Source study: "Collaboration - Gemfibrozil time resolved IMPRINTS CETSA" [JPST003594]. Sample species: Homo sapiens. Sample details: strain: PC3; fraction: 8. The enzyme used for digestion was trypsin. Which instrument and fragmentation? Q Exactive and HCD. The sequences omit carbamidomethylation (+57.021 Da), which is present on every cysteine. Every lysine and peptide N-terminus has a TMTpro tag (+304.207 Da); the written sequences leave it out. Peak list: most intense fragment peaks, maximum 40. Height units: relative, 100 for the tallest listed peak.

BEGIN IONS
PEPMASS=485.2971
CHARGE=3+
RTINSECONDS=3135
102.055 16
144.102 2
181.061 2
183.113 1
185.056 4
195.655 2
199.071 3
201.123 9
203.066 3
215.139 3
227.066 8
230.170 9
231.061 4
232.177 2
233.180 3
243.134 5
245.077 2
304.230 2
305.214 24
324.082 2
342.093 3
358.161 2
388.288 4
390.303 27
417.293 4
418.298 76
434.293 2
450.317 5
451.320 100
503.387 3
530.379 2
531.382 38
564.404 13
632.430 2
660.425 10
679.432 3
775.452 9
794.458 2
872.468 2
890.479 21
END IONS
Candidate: ILEDDLK
Probability: 0.99
Other candidates: n/a
Elemental formula: C53[13C]14H114N10[15N]4O20
Monoisotopic mass: 1452.8685 Da
Explained intensity: 86%
Bond coverage: 6 of 6
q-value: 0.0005
Stretches of unproven order: none
Fragment annotation: y1+ (451.320), b1+ (418.298), b2+ (531.382), a1+ (390.303), whole tag (305.214), b5+ (890.479), imm. E (102.055), y2+ (564.404), b3+ (660.425), b4+ (775.452), int ED-H2O (227.066), int LE (243.134), int DD (231.061), int LE-CO (215.139), a2+ (503.387), y3+ (679.432), int DD-CO (203.066), int LED (358.161), a3+ (632.430), b5-H2O+ (872.468), int ED (245.077), y1-NH3+ (434.293), y4+ (794.458)